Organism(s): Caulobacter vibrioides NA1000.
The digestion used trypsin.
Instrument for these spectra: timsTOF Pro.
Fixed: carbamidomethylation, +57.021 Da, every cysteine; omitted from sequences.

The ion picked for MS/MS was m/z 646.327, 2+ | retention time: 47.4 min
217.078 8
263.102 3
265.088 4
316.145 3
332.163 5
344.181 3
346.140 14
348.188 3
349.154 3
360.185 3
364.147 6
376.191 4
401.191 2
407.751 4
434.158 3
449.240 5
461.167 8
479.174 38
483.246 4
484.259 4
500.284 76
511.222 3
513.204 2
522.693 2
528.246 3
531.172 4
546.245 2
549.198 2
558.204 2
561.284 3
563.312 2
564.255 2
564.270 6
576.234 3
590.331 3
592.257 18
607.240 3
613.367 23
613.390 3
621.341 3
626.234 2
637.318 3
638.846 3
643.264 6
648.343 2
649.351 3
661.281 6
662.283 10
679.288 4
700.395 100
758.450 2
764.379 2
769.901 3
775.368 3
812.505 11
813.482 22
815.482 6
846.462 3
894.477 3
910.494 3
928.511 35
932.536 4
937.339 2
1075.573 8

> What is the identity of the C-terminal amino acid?
Residue: arginine (R).

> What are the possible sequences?
1. DTFDISIPLDR, probability 99%

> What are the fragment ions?
700.395,y6
500.284,y4
479.174,b4
928.511,y8
613.367,y5
813.482,y7
592.257,b5
346.140,b3-H2O
1075.573,y9
217.078,b2
461.167,b4-H2O
364.147,b3
661.281,b6-H2O
483.246,y4-NH3
679.288,b6
263.102,internal FD
637.318,prec-H2O²⁺
910.494,y8-H2O

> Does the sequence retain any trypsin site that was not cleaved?
There are none.